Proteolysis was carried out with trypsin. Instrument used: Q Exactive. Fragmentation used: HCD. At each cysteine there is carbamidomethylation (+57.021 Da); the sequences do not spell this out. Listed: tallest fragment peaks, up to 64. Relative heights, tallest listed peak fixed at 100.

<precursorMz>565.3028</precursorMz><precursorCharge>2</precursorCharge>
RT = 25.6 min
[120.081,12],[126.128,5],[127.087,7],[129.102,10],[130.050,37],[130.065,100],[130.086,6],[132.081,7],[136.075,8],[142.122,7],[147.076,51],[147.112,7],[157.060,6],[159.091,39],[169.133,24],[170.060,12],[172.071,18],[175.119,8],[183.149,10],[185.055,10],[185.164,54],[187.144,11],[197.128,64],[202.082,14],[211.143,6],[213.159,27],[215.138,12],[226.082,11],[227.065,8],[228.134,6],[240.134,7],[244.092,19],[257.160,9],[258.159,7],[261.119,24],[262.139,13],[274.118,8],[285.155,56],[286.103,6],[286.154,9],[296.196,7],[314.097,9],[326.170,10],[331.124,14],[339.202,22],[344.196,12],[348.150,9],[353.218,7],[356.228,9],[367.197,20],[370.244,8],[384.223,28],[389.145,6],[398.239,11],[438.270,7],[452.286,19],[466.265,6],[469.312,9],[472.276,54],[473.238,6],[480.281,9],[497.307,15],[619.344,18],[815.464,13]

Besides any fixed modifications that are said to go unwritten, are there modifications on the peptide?
Modifications to report: none.

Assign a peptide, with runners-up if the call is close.
VIGNLVWSNQ (0.99)

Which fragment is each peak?
147.076 → y1
261.119 → y2
348.150 → y3
213.159 → b2
384.223 → b4
497.307 → b5
130.050 → y1-NH3
244.092 → y2-NH3
331.124 → y3-NH3
367.197 → b4-NH3
480.281 → b5-NH3
185.164 → a2
356.228 → a4
469.312 → a5
285.155 → IGN internal
398.239 → IGNL internal
159.091 → W immonium